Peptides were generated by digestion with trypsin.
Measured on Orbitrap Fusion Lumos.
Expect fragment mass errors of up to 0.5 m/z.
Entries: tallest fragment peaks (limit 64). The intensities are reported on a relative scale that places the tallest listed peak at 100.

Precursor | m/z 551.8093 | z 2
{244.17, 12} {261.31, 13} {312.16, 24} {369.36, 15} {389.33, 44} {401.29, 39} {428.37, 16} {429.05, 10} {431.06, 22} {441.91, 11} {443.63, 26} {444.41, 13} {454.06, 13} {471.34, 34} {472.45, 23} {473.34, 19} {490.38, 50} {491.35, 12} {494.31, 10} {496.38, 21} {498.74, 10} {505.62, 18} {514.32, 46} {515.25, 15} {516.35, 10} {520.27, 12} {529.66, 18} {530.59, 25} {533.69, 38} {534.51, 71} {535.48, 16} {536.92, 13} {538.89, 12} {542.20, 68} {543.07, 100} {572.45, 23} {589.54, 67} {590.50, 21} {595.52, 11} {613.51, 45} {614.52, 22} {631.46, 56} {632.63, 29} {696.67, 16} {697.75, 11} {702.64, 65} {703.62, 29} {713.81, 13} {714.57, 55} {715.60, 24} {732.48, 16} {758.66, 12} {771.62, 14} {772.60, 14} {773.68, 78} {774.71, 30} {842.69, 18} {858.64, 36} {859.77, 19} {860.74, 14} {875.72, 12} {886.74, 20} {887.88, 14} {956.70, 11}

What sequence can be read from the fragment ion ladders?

In neutral form, the 2+ precursor at m/z 551.8093 has a mass of 1101.604 Da.

Reading from the C-terminal end, the y series starts at water plus a proton (19.018):
y2 261.31: +242.29 = a gap, perhaps E + L/I, or K/Q + N
y 389.33: +128.02 = a gap, perhaps K/Q, or A + G
y 490.38: +101.05 = T
y 589.54: +99.16 = V
y 702.64: +113.10 = L/I
y 773.68: +71.04 = A
y 886.74: +113.06 = L/I
From the last y ion to the whole peptide (MH+): 215.87 = a gap, perhaps C + L/I, or D + T, or E + S

We read the b series from the N-terminus, starting from a proton (1.007):
b 401.29: +400.28 = a gap (residues unknown)
b 514.32: +113.03 = L/I
b 613.51: +99.19 = V
b 714.57: +101.06 = T
b 771.62: +57.05 = G
b 842.69: +71.07 = A
b 956.70: +114.01 = N
Subtract the last b ion from the whole peptide (MH+, less water): 127.90 = K/Q

These singly charged ions give only part of the sequence: <gap 215.87>LALVTGAN(K/Q). I and L are not distinguished.

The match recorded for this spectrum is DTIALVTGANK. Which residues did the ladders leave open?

Gap 215.87 -> DT (216.075)
The peptide's calculated mass is 1101.603 Da.

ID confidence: very strong
Assigned peaks: y(2) 261.31, y(4) 389.33, y(5) 490.38, y(6) 589.54, y(7) 702.64, y(8) 773.68, y(9) 886.74, b(4) 401.29, b(5) 514.32, b(6) 613.51, b(7) 714.57, b(8) 771.62, b(9) 842.69, b(10) 956.70, y(6)-NH3 572.45, b(3)-H2O 312.16, b(5)-H2O 496.38, b(6)-H2O 595.52, p-H2O 2+ 543.07, y(5) isotope 491.35, b(5) isotope 515.25, y(6) isotope 590.50, b(6) isotope 614.52, y(7) isotope 703.62, b(7) isotope 715.60, y(8) isotope 774.71, y(9) isotope 887.88